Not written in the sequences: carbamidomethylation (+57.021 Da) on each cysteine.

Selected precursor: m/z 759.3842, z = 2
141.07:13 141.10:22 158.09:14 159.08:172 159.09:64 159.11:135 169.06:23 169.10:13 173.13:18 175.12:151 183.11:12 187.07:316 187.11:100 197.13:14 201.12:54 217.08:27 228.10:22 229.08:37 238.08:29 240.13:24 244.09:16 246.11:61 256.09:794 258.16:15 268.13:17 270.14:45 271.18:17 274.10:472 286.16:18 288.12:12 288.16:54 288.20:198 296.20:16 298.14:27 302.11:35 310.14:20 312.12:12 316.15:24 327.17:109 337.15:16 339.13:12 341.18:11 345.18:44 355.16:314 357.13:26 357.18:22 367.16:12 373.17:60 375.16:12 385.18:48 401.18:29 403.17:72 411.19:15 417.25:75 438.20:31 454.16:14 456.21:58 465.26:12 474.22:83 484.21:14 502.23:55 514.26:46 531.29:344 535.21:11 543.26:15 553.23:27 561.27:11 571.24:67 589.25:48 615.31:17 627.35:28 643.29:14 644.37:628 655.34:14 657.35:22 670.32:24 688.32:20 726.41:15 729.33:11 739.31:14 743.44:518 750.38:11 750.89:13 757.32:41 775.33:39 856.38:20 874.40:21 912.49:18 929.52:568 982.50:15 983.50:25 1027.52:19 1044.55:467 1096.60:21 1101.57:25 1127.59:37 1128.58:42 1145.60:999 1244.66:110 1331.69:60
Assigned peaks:
1145.60: y9
256.09: b3-H2O
644.37: y5
929.52: y7
743.44: y6
274.10: b3
1044.55: y8
531.29: y4
187.07: b2
355.16: b4-H2O
288.20: y2
159.08: a2
175.12: y1
159.11: internal SV-CO
1244.66: y10
187.11: internal SV
474.22: b5
417.25: y3
571.24: b6-H2O
159.09: immonium W
246.11: a3
1331.69: y11
373.17: b4
456.21: b5-H2O
502.23: internal VTDW
288.16: internal SVT
201.12: internal VT
589.25: b6
514.26: y4-NH3
270.14: internal SVT-H2O
345.18: a4
1128.58: y9-NH3
757.32: b7-H2O
775.33: b7
1127.59: y9-H2O
302.11: internal DW
401.18: internal DWV
627.35: y5-NH3
298.14: internal VTD-H2O
217.08: internal TD
316.15: internal VTD
169.06: b2-H2O
657.35: y11-H2O++
874.40: b8
856.38: b8-H2O
1027.52: y8-NH3
286.16: internal WV
173.13: internal VT-CO
912.49: y7-NH3
271.18: y2-NH3
244.09: internal NE
726.41: y6-NH3
158.09: y1-NH3
169.10: internal SV-H2O
750.89: precursor-H2O++ isotope
465.26: y7++
183.11: internal VT-H2O
750.38: precursor-H2O++
Best match: DASVTDWVINELR
Assignment confidence: secure, 99%
Molecular formula: C66H104N18O23; Monoisotopic mass: 1516.7522 Da; Error: +1.1 ppm; Backbone bonds with an ion: 11 of 12; Residues whose order the peaks leave open: D1-A2

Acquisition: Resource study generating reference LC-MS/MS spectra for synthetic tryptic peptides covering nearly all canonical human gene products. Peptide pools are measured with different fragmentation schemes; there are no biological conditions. The sample: run type: standard. Precursors were fragmented using HCD. These are synthetic peptides, not a digest.